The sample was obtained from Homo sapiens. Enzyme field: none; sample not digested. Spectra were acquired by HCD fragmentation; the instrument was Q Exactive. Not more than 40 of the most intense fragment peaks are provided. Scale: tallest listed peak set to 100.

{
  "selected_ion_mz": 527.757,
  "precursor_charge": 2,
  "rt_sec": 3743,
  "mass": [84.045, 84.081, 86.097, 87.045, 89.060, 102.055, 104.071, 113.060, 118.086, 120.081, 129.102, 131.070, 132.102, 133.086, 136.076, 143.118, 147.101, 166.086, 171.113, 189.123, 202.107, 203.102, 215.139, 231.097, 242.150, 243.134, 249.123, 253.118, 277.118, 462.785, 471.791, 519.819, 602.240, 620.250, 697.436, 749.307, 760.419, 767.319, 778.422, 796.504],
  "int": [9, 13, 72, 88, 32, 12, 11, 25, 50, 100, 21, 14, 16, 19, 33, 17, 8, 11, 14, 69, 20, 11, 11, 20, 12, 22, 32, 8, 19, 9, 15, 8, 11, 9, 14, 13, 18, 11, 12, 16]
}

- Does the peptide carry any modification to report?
  None to report.

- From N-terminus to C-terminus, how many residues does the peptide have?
  10 residues.

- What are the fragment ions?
  imm E-H2O 84.045, imm E 102.055, y1 118.086, imm F 120.081, y2-H2O 171.113, y2 189.123, a2 203.102, b2 231.097, b6-H2O 602.240, b6 620.250, b7-H2O 749.307, b7 767.319

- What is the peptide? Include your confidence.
  TESSQSFVAV, 99%

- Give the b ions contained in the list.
  b2, b6 and b7.